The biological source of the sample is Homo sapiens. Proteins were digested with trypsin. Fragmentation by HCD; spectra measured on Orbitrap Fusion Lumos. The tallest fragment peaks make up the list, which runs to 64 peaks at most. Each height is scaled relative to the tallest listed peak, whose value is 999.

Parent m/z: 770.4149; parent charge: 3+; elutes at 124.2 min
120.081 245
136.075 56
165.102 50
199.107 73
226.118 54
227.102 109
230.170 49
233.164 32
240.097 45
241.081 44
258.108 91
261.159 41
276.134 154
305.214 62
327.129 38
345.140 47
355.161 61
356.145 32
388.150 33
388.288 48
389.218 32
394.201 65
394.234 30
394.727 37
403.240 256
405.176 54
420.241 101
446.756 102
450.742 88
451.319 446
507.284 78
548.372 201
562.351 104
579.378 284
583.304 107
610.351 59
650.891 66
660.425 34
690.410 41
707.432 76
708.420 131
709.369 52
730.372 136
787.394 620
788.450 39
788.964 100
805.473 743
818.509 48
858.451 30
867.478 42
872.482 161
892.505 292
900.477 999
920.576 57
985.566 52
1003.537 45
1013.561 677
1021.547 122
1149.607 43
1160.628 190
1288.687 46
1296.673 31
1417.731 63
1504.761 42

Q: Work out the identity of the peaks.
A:
y1 451.319
y2 579.378
y3 708.420
y4 805.473
y4 2+ 403.240
y5 892.505
y5 2+ 446.756
y6 1021.547
y7 1149.607
y8 1296.673
b1 420.241
b2 583.304
b3 730.372
b4 787.394
b5 900.477
b6 1013.561
b7 1160.628
b8 1288.687
b9 1417.731
b10 1504.761
y2-NH3 562.351
y3-H2O 690.410
y4-NH3 788.450
y4-H2O 2+ 394.234
y4-NH3 2+ 394.727
y6-H2O 1003.537
a5 872.482
a6 985.566
int PE-CO 199.107
int PE 227.102
int LF-CO 233.164
int QE-H2O 240.097
int QE 258.108
int LF 261.159
int FQ 276.134
int QES-H2O 327.129
int QES 345.140
int PEQ 355.161
int LFQ 389.218
int FQE 405.176
imm F 120.081
imm Y 136.075
tag ion 305.214

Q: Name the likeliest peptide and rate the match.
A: [TMTpro]-DYFGLLFQESPEQK[TMTpro] - 99%

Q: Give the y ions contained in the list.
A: y1, y2, y3, y4, y5, y6, y7 and y8.

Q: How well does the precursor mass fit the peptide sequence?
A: Against the calculated m/z of 770.4152, the error is -0.3 ppm.

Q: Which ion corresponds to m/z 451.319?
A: The ion y1 gives the peak at m/z 451.319; it corresponds to the last residue (K), charge 1+.